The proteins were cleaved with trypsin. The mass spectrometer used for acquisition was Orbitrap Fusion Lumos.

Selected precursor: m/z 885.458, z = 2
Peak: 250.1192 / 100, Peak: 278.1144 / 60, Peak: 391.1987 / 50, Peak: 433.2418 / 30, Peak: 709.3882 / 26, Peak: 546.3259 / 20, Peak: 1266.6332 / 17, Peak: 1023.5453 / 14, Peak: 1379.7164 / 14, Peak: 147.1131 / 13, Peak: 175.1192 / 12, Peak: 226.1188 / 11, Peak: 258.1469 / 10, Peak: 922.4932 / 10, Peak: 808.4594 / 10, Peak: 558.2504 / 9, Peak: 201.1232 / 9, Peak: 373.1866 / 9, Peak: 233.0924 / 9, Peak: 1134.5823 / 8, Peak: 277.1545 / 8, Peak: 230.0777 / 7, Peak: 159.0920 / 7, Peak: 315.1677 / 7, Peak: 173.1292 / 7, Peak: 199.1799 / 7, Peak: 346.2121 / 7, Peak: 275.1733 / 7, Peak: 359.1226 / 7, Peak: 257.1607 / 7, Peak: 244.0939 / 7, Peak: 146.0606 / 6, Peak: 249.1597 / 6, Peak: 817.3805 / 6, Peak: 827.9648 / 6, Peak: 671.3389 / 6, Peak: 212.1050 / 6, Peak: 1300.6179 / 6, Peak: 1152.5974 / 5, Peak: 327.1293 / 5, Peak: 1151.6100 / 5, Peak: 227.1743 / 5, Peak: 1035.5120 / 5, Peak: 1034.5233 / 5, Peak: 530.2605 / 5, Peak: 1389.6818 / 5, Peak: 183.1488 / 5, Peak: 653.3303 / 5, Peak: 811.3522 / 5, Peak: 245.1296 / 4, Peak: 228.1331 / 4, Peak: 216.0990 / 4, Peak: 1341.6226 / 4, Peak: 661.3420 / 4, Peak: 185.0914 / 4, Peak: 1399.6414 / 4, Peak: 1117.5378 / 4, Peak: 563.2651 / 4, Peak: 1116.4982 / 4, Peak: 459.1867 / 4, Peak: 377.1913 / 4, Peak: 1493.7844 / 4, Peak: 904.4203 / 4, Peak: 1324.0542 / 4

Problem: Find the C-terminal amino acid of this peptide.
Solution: K, lysine.

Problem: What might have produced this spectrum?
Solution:
1) NYILDQTNVYLSAQK [near certain, 99%]

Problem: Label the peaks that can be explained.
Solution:
250.1192  a2
278.1144  b2
391.1987  b3
433.2418  y4
709.3882  y6
546.3259  y5
1266.6332  y11
1023.5453  y9
1379.7164  y12
147.1131  y1
258.1469  y2-NH3
922.4932  y8
808.4594  y7
201.1232  internal LS
373.1866  b3-H2O
1134.5823  y10-NH3
277.1545  internal YI
315.1677  internal TNV
173.1292  internal LS-CO
199.1799  internal IL-CO
346.2121  y3
275.1733  y2
257.1607  y2-H2O
244.0939  internal DQ
249.1597  internal YI-CO
1151.6100  y10
227.1743  internal IL
216.0990  internal TN
459.1867  internal DQTN

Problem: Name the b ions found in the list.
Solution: b2 and b3.

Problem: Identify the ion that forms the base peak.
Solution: The peak at m/z 250.1192 is the ion a2, which here means the first 2 residues (NY), charge 1+, minus CO.

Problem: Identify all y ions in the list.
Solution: y1, y2, y3, y4, y5, y6, y7, y8, y9, y10, y11 and y12.

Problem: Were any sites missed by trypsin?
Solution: It has none.